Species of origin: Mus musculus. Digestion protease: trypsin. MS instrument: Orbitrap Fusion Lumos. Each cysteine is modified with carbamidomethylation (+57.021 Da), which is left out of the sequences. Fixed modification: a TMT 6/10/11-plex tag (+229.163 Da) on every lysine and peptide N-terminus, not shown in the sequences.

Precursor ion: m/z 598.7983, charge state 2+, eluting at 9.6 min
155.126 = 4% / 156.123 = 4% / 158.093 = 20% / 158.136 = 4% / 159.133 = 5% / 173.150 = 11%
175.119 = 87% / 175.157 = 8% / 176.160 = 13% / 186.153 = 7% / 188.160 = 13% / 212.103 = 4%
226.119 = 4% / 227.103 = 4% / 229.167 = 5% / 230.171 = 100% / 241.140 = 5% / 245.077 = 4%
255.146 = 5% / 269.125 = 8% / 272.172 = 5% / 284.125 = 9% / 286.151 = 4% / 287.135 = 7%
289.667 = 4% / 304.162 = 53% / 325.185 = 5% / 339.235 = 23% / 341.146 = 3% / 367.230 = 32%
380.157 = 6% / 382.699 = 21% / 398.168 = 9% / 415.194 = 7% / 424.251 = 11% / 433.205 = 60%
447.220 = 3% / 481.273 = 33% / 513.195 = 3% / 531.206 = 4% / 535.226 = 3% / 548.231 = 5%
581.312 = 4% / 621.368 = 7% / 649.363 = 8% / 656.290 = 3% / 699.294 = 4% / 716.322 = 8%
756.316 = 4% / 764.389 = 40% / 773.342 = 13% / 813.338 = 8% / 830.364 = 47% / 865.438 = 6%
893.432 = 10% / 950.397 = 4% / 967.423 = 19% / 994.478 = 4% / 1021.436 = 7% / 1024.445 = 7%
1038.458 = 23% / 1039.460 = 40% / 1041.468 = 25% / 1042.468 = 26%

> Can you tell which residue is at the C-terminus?
Arginine, written R.

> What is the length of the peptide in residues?
Its length is 9 residues.

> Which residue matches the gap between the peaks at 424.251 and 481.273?
The difference is 57.022, which corresponds to glycine (G), residue mass 57.021.

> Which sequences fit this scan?
HGGPADEER 0.99

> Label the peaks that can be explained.
158.093 y1-NH3
175.119 y1
212.103 int(GGP)
226.119 int(GPA)
230.171 cleaved tag
245.077 int(DE)
284.125 int(PAD)
286.151 y2-H2O
287.135 y2-NH3
289.667 b4^2+
304.162 y2
325.185 b5^2+
339.235 a1
341.146 int(GPAD)
367.230 b1
382.699 b6^2+
415.194 y3-H2O
424.251 b2
433.205 y3
447.220 b7^2+
481.273 b3
531.206 y4-NH3
548.231 y4
621.368 a5
649.363 b5
699.294 y6-NH3
716.322 y6
756.316 y7-NH3
764.389 b6
773.342 y7
813.338 y8-NH3
830.364 y8
865.438 a7
893.432 b7

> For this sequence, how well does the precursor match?
With a calculated m/z of 598.7965, the error comes to +3.0 ppm.

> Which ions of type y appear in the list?
y1, y2, y3, y4, y6, y7 and y8.